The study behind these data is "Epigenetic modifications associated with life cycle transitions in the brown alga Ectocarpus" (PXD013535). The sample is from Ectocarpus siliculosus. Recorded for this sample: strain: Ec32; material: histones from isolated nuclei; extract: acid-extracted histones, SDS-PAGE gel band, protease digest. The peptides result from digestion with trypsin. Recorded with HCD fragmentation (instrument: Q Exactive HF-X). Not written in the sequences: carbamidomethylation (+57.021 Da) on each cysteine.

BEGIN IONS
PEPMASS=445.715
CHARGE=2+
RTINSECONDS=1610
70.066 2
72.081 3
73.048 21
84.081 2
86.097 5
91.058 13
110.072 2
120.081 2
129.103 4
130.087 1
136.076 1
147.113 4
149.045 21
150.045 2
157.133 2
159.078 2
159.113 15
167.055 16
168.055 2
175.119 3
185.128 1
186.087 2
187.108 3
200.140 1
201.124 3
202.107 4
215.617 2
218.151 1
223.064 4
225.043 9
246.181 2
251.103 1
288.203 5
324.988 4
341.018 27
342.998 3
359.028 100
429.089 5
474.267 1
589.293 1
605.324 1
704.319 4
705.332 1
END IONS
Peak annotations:
159.113: a2
288.203: y2
86.097: immonium L/I
704.319: y6
72.081: immonium V
175.119: y1
187.108: b2
589.293: y5
474.267: y4
Ranked matches: {"SVDDADIR": 0.80, "something else": 0.20}